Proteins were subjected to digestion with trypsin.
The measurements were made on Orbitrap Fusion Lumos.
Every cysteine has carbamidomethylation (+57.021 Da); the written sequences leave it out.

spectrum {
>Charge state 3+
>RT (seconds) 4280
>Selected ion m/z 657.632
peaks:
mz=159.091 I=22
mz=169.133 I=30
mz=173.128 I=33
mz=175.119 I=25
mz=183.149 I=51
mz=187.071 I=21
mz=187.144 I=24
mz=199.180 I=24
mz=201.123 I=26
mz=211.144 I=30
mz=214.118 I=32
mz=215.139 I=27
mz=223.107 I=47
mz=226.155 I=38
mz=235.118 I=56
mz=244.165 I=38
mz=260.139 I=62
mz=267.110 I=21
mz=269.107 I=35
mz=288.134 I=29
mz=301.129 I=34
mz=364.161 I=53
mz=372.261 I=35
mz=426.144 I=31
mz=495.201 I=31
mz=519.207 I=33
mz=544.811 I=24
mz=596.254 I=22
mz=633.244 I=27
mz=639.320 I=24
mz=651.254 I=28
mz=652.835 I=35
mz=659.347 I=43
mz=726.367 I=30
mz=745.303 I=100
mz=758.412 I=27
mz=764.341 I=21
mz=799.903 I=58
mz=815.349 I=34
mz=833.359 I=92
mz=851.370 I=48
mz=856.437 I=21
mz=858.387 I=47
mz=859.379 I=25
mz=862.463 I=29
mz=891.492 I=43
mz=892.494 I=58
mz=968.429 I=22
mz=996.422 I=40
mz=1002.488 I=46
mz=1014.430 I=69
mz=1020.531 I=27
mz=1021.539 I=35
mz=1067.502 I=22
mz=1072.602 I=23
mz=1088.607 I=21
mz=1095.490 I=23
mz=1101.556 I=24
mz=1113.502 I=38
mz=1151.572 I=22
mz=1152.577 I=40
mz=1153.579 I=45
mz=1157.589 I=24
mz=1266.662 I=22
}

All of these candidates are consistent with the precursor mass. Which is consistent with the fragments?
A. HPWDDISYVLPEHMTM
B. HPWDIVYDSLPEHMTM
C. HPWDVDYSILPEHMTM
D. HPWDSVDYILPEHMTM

A
Looking at matched b and y ions, we get 9 for A, 5 for B, 5 for C and 5 for D.

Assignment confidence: 0.99
Matched peaks:
159.091 imm. W
235.118 b2
364.161 internal-PEH
495.201 internal-PEHM
519.207 y4
596.254 internal-PEHMT
633.244 b5-H2O
651.254 b5
745.303 y6
764.341 b6
833.359 b7-H2O
851.370 b7
858.387 y7
996.422 b8-H2O
1014.430 b8
1095.490 b9-H2O
1113.502 b9